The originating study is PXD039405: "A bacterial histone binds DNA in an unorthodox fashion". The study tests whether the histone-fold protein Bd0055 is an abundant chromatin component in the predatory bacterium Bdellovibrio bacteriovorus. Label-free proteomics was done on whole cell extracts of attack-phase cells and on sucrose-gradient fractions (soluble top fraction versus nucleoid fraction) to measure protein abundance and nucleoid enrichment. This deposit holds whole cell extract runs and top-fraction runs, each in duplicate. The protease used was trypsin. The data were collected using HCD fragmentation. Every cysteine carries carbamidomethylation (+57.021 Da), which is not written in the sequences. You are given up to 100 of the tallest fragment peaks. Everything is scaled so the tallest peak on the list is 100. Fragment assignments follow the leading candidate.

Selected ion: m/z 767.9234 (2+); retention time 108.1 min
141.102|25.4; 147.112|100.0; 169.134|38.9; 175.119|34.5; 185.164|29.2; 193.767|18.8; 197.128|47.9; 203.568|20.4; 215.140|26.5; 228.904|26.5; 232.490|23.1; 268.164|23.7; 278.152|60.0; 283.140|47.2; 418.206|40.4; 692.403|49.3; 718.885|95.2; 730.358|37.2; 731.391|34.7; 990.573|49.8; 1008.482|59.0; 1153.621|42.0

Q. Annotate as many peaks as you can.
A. 147.11 is y1 | 278.15 is y2 | 692.40 is y6 | 990.57 is y9 | 1153.62 is y10 | 197.13 is b2 | 268.16 is b3 | 730.36 is b7 | 169.13 is a2 | 215.14 is internal IT | 283.14 is internal PAN

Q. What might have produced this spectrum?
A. VPANYNAITVTIMK [0.90]

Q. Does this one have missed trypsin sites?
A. Count: 0.

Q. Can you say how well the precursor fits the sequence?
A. A theoretical m/z of 767.9185 puts the error at +6.3 ppm.

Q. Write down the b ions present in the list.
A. b2, b3 and b7.

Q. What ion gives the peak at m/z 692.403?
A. The identity of the m/z 692.403 peak is y6: the last 6 residues (TVTIMK), charge 1+.